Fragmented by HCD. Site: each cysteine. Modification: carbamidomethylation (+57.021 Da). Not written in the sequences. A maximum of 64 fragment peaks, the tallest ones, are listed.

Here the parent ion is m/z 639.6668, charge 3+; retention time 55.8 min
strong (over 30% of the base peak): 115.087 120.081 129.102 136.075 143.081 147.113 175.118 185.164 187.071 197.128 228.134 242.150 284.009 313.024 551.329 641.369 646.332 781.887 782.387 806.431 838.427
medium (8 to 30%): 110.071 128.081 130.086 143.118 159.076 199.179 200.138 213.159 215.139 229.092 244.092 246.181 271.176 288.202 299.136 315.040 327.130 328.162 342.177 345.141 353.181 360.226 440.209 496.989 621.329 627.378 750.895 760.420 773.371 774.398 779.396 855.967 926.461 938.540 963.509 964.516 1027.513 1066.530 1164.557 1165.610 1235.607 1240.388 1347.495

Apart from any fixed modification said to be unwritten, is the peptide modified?
Yes, the peptide bears oxidation on M14.

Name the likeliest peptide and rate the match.
AAVLNNVAHTFGLM[+15.9949]DTVK (0.99)

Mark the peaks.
{"147.113": "y1", "246.181": "y2", "779.396": "y7", "926.461": "y8", "1027.513": "y9", "1235.607": "y11", "781.887": "y14++", "838.427": "y15++", "143.081": "b2", "242.150": "b3", "129.102": "y1-H2O", "130.086": "y1-NH3", "353.181": "y6-NH3++", "963.509": "y9-CH4SO", "773.371": "y14-NH3++", "806.431": "y15-CH4SO++", "115.087": "a2", "328.162": "int. NNV", "342.177": "int. LNN", "110.071": "Imm-H", "120.081": "Imm-F", "782.387": "y14++ isotope", "964.516": "y9-CH4SO isotope"}

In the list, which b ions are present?
b2 and b3.

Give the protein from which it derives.
Glucocorticoid modulatory element-binding protein 1 (GMEB1, Q9Y692), residues 301 to 318.

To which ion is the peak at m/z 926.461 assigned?
m/z 926.461 is y8: the last 8 residues (FGLMDTVK), charge 1+.

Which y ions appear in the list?
y1, y2, y7, y8, y9, y11, y14 and y15.